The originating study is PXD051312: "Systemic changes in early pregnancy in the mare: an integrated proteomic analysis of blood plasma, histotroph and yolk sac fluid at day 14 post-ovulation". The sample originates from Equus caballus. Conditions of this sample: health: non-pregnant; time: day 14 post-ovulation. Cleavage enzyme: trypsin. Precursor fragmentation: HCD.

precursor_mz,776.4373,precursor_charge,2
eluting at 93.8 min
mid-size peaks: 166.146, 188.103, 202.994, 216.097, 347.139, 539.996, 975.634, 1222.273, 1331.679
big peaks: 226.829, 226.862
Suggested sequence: NTMMVLVNYILLK
Conf.: 90%
Elemental formula: C71H122N16O18S2; Intensity explained: 16%; Bonds covered: 3 of 12; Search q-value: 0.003; Source protein: Serpin family A member 3 (SERPINA3, F6ZLR1); Position in protein: 252-264; Observed mass: 1550.860 Da; Residues whose order the peaks leave open: N1-T2, M4-V5, L6-K13
Ion assignments:
| m/z | ion |
|---|---|
| 188.10 | a2+ |
| 216.10 | b2+ |
| 347.14 | b3+ |
| 975.63 | y8+ |